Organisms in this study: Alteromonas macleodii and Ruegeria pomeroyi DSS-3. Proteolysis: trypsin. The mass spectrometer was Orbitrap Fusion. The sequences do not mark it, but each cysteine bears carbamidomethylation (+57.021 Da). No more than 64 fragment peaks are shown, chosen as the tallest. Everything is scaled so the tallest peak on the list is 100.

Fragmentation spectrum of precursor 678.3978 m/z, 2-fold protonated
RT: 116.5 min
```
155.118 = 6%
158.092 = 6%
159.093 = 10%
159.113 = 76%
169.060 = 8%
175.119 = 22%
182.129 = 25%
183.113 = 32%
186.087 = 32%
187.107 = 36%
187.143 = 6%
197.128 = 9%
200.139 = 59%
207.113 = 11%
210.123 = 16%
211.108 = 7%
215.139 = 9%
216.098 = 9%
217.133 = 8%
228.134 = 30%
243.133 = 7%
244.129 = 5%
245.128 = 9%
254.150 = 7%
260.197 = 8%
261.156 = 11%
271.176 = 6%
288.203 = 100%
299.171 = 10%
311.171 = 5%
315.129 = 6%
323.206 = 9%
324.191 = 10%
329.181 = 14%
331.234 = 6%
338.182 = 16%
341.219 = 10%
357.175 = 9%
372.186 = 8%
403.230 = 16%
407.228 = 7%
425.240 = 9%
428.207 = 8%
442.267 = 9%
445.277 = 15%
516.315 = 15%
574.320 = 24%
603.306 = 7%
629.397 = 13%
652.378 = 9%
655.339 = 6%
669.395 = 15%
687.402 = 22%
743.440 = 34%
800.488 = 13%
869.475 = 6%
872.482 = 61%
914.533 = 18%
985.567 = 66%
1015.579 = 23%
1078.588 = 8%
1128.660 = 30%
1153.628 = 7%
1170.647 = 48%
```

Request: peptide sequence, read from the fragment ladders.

The precursor is at m/z 678.3978, its charge is 2+, and its neutral mass is 1354.781 Da.

From a start of water plus a proton (19.018), the y ions read from the C-terminal end:
y2 260.197: +241.179 = tentatively K + L/I, order unknown
y3 331.234: +71.037 = A
y4 445.277: +114.043 = N
y5 574.320: +129.043 = E
y6 687.402: +113.082 = L/I
y7 800.488: +113.086 = L/I
y8 914.533: +114.045 = N
y9 1015.579: +101.046 = T
y10 1128.660: +113.081 = L/I
From the final y ion to the whole peptide (MH+): 227.13 = tentatively A + R, or L/I + N, or Q + V, order unknown

b ladder, read from the N-terminal end, beginning with a proton (1.007):
b2 228.134: +227.127 = tentatively A + R, or L/I + N, or Q + V, order unknown
b3 341.219: +113.085 = L/I
b4 442.267: +101.048 = T
b6 669.395: +227.128 = tentatively A + R, or L/I + N, or Q + V, order unknown

Result: [gap 227.127]LTNLLENA[gap 241.179], incomplete where a mass is shown. Any L could be I.

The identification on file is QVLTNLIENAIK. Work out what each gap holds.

227.127 Da is QV, whose residues add up to 227.127.
241.179 Da is IK, whose residues add up to 241.179.
Peptide mass: 1354.782 Da (calculated).

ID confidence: 99%
Peak annotations: a2 (200.139), b2-H2O (210.123), b2-NH3 (211.108), b2 (228.134), y2 (260.197), internal-NAI (299.171), internal-LTN-H2O (311.171), internal-ENA (315.129), b3-H2O (323.206), b3-NH3 (324.191), internal-LTN (329.181), y3 (331.234), b3 (341.219), internal-IEN (357.175), b4-NH3 (425.240), b4 (442.267), y4 (445.277), y5 (574.320), b6 (669.395), y6 (687.402), y7 (800.488), y8 (914.533), y9 (1015.579), b10-H2O (1078.588), y10 (1128.660)
Another precursor seems to contribute: SVGQLENLLDIR (2+), giving y1 (175.119), b2 (187.107), b3 (244.129), y2 (288.203), b4 (372.186), y3 (403.230), y4 (516.315), y5 (629.397), y6 (743.440), y7 (872.482), y8 (985.567), y10 (1170.647)